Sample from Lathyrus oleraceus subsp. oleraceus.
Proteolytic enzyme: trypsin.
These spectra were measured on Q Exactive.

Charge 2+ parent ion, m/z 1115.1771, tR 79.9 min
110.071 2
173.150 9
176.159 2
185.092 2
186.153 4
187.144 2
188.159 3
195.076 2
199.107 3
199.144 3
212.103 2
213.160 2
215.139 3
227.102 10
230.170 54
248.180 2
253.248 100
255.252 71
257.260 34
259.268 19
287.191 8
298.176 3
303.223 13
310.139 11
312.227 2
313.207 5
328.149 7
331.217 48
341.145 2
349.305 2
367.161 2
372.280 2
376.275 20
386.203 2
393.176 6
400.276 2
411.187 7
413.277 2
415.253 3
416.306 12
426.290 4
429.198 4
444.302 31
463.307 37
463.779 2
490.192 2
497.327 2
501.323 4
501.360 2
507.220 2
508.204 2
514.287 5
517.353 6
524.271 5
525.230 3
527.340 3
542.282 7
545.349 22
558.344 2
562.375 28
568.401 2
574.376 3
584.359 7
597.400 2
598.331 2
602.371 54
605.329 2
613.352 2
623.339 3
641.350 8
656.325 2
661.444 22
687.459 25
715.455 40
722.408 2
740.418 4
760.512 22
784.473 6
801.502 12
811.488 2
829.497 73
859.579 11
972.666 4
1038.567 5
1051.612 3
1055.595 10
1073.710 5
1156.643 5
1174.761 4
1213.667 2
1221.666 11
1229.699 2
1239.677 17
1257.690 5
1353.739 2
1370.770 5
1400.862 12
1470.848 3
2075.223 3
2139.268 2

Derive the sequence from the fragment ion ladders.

With m/z 1115.1771 and charge 2+, the precursor has a neutral mass of 2228.340 Da.

Series: y; read from: C-terminus; start: water plus a proton (19.018):
y1 376.275: +357.257 = K(+229.16)
y2 463.307: +87.032 = S
y3 562.375: +99.068 = V
y4 661.444: +99.069 = V
y5 760.512: +99.068 = V
y6 859.579: +99.067 = V
y7 972.666: +113.087 = L/I
y8 1073.710: +101.044 = T
y9 1174.761: +101.051 = T
y11 1400.862: +226.101 = a mass that would fit E + P
MH+ minus the last y ion: 828.48 = residues left unassigned

b fragments, read from the N-terminus, starting with one proton (1.007):
b1 331.217: +330.210 = T with the terminal +229.16
b2 444.302: +113.085 = L/I
b3 545.349: +101.047 = T
b4 602.371: +57.022 = G
b5 715.455: +113.084 = L/I
b6 829.497: +114.042 = N
b8 1055.595: +226.098 = a mass that would fit E + P
b9 1156.643: +101.048 = T
b10 1257.690: +101.047 = T
b11 1370.770: +113.080 = L/I

Result: [TMT6plex]-TLTGLN<226.098>TTLVVVVSK[TMT6plex], incomplete where a mass is shown. L = Leu or Ile.

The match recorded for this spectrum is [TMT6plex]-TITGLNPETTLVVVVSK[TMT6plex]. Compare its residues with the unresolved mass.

PE weighs 226.095, for the gap of 226.098.
The peptide's calculated mass is 2228.340 Da.

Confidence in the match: 0.99
Fragment annotation: b6 at 829.497, b4 at 602.371, cleaved tag at 230.170, b1 at 331.217, b5 at 715.455, y2 at 463.307, b2 at 444.302, y3 at 562.375, a5 at 687.459, y4 at 661.444, b3 at 545.349, y5 at 760.512, y1 at 376.275, b10-H2O at 1239.677, a1 at 303.223, y11 at 1400.862, a6 at 801.502, a2 at 416.306, internal PET-H2O at 310.139, y6 at 859.579, internal PE at 227.102, b8 at 1055.595, internal PETTLV at 641.350, b4-H2O at 584.359, internal PET at 328.149, internal PETTL at 542.282, a3 at 517.353, b10 at 1257.690, b11 at 1370.770, b8-NH3 at 1038.567, b9 at 1156.643, y8 at 1073.710, y9 at 1174.761, y7 at 972.666, b2-H2O at 426.290, internal PETT at 429.198, internal TTLV at 415.253, internal IT at 215.139, b3-H2O at 527.340, internal PE-CO at 199.107, internal VV at 199.144, a4 at 574.376, internal NPE at 341.145, internal TGLN at 386.203, internal LVV at 312.227, b11-NH3 at 1353.739, internal NP at 212.103, b6-H2O at 811.488, internal IT-CO at 187.144, internal LV at 213.160, internal TLVV at 413.277, a10 at 1229.699